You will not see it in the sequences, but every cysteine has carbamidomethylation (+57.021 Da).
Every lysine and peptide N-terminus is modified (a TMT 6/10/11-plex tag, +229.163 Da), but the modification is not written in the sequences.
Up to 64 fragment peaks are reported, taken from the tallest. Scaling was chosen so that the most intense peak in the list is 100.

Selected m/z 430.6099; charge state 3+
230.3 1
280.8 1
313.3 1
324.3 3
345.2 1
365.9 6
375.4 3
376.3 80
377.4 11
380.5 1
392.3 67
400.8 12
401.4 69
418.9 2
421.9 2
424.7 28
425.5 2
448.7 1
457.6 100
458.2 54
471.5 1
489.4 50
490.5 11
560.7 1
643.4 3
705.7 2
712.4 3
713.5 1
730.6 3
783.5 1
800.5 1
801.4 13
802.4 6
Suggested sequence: GGVSLSALK
Estimated probability: 99%
PTMs: only the fixed ones | Molecular formula: C52[13C]8H106N12[15N]2O16 | Monoisotopic mass: 1288.8120 Da | Precursor error: -3.2 ppm | Intensity explained: 78% | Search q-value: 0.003 | Neutral mass: 1288.808 Da | Residues the ladder does not order: G1-L5
Explained peaks: 376.3 [y1]; 489.4 [y2]; 324.3 [y4++]; 643.4 [b5]; 730.6 [b6]; 365.9 [b6++]; 801.4 [b7]; 401.4 [b7++]; 457.6 [b8++]; 712.4 [b6-H2O]; 392.3 [b7-H2O++]; 377.4 [y1 13C]; 490.5 [y2 13C]; 713.5 [b6-H2O 13C]; 802.4 [b7 13C]

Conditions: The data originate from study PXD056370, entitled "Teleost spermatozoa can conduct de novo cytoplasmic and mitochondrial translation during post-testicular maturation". Organism: Sparus aurata. Digestion: trypsin. Fragmentation used: CID. MS2 resolution: low (0.5 m/z tolerance).